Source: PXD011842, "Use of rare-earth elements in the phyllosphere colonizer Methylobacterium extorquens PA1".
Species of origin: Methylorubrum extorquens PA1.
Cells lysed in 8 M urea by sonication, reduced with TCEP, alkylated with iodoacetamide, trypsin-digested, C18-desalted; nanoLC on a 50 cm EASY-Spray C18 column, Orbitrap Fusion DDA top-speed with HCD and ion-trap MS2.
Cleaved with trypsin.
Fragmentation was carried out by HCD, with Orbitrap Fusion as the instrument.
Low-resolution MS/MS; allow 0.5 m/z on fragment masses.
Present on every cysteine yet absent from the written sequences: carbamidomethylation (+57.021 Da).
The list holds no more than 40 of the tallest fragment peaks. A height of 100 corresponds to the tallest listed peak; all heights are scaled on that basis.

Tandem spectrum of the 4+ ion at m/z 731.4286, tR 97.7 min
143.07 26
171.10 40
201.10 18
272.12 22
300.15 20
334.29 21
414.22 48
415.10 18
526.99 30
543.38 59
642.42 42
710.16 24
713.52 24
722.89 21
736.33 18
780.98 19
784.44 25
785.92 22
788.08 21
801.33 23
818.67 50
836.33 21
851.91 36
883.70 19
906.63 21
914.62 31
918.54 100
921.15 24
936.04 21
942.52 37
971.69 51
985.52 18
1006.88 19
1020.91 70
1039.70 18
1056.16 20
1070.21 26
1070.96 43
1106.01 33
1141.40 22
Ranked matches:
#1 VAEAVAAATRPVILIAHSLGVVAAVEAAPR | very likely
Modified residues: none | Monoisotopic mass: 2921.6815 Da | Precursor error: +1.3 ppm | Cleavages seen: 11 of 29 | Protein: Serine hydrolase family protein (KEC54_10140, A0A2N9AU16) | Residues the ladder does not order: V1-A2, A6-L14, I15-L19, G20-V21, V22-A23, A27-R30
Peak identities:
918.54: y(28)+++
1020.91: b(21)++
543.38: y(5)
818.67: y(25)+++
414.22: y(4)
642.42: y(6)
171.10: b(2)
942.52: b(19)++
851.91: y(26)+++
1106.01: b(23)++
1070.21: y(21)++ or b(22)++
143.07: a(2)
784.44: y(8) or b(9)
713.52: y(7)
1141.40: b(24)++
300.15: b(3)
780.98: y(16)++
883.70: y(9)
415.10: y(4) isotope
1039.70: y(11)